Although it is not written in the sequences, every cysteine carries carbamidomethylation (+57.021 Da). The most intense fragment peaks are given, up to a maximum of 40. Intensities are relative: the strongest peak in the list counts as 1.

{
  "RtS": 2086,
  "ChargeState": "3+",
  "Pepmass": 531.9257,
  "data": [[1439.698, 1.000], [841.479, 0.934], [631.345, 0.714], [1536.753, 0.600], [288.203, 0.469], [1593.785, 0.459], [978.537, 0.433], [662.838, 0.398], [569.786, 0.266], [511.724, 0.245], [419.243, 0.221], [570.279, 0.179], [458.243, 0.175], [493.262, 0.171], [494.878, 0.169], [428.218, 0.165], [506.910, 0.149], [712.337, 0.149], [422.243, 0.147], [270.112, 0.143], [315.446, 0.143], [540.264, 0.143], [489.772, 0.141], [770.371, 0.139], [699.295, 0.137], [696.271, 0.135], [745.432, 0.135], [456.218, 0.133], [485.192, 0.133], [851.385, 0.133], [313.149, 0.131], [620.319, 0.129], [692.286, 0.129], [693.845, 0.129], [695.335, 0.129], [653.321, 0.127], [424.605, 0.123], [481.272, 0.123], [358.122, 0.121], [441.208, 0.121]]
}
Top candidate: GPDSVCHPLDLDLR (prob. 99%)
Formula: C67H108N20O23S
Theoretical neutral mass: 1592.7617 Da
Share of listed intensity explained: 52%
Bonds covered: 8 of 13
Neutral mass: 1592.755 Da
Labelled peaks: [(270.112, "b3+"), (288.203, "y2+"), (489.772, "y8++"), (569.786, "y9++"), (631.345, "y5+"), (662.838, "y11++"), (841.479, "y7+"), (978.537, "y8+"), (1439.698, "y12+"), (1536.753, "y13+")]

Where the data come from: The sample is from Caulobacter vibrioides NA1000. The sample: strain: NA1000; material: whole cells. Proteins were digested with trypsin. The measurements were made on timsTOF Pro.